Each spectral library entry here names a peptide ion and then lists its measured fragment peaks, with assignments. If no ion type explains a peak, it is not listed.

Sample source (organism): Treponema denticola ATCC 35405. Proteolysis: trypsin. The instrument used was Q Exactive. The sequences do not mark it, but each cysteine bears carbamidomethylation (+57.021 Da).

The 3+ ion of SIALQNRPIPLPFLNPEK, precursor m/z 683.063
173.128 ... 10000 a2
373.208 ... 3708 y3
201.123 ... 3298 b2
844.455 ... 1810 y7
272.160 ... 1528 b3
183.149 ... 1338 internal PI-CO
147.113 ... 1315 y1
245.130 ... 1259 internal PF
227.102 ... 1234 internal PE
217.134 ... 1229 internal PF-CO
129.102 ... 1190 y1-H2O
472.256 ... 1155 internal PFLN
965.589 ... 1059 a9
487.250 ... 939 y4
120.081 ... 919 Imm-F
199.108 ... 751 internal PE-CO
258.144 ... 707 y2-H2O
130.086 ... 665 y1-NH3
470.224 ... 660 y4-NH3
993.584 ... 649 b9
358.212 ... 624 internal LPF
600.335 ... 530 y5
422.731 ... 496 y7 2+
276.154 ... 457 y2
211.144 ... 454 internal PI
Chance of being right: 99%